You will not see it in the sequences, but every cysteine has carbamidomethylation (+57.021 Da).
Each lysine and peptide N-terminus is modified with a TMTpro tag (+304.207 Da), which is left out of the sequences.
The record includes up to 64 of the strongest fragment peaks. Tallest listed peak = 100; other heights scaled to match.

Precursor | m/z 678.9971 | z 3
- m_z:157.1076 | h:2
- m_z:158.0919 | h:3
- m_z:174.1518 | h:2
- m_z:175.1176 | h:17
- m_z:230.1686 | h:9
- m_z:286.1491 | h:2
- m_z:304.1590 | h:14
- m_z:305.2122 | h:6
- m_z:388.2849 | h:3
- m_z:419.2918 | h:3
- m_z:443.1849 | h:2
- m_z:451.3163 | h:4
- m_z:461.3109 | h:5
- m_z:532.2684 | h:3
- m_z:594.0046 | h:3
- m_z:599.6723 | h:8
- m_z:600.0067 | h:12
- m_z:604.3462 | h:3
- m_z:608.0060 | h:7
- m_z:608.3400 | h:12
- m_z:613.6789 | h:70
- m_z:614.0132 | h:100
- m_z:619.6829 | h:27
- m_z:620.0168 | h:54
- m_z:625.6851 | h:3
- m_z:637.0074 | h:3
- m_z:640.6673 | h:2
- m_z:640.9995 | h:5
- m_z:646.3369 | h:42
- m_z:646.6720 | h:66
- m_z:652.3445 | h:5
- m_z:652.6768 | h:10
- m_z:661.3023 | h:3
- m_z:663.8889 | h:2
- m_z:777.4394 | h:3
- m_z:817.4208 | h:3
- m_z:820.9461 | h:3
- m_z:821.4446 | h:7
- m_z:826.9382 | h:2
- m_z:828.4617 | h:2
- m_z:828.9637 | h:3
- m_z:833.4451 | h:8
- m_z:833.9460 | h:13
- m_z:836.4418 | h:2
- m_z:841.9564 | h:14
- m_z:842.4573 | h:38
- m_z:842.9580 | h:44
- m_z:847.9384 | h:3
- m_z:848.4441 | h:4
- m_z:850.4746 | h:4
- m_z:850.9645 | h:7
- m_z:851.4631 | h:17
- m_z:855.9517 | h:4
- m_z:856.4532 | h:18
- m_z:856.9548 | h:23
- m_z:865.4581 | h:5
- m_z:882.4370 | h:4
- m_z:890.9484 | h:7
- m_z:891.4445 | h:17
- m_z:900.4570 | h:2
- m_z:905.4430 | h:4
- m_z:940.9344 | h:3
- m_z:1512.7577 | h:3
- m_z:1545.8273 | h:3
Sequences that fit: {"RS[Phospho]FS[Phospho]KEVEER": 0.90}
Chemical formula: C69[13C]14H139N19[15N]4O31P2; Calculated mass: 2033.9834 Da; Mass error: -6.8 ppm; Matched intensity: 21%; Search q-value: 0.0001; Order not shown by the fragments: S2-E6, V7-E8
Explained peaks: 646.67 = prec-H3PO4+++ 13C, 646.34 = prec-H3PO4+++, 175.12 = y1, 304.16 = y2, 305.21 = whole tag, 461.31 = b1, 532.27 = y4, 158.09 = y1-NH3, 817.42 = b8-H3PO4++, 286.15 = y2-H2O, 157.11 = y1-H2O

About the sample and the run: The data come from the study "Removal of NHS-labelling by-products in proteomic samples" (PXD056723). The study's record names Homo sapiens and Bos taurus. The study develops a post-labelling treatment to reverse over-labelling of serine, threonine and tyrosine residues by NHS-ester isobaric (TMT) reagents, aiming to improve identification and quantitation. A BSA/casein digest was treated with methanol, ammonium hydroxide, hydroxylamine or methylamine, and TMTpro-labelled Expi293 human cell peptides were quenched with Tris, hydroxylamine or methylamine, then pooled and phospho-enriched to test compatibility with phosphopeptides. The sample: strain: Expi293; material: cell line tryptic peptides; treatment: pooled quench conditions; extract: phosphopeptide enriched (Zr IMAC); pooled channels: Tris, hydroxylamine, methylamine quench. Enzyme used for proteolysis: trypsin. Mass spectrometer Orbitrap Ascend, fragmentation HCD.